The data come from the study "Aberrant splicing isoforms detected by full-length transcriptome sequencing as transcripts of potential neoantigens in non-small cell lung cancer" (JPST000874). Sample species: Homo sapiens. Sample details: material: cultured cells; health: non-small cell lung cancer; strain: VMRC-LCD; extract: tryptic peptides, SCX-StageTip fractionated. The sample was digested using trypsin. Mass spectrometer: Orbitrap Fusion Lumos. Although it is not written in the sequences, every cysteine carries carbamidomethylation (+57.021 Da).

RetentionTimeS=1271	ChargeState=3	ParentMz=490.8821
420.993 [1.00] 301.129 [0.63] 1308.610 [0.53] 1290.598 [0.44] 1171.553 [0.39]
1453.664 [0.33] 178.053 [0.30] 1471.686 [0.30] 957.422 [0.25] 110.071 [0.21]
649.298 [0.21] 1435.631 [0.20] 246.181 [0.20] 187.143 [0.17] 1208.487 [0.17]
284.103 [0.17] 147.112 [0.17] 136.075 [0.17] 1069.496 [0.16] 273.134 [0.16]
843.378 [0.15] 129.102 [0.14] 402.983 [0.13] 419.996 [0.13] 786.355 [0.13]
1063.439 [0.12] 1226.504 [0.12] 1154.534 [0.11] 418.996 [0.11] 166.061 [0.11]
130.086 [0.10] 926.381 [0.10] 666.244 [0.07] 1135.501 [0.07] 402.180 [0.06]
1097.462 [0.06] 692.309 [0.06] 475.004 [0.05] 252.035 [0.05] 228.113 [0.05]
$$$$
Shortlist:
1) GPHGGAASGLNGCCR (confidence 60%)
Neutral mass: 1469.624 Da
Fragment assignments: 110.071 H immonium, 666.244 y5, 692.309 b9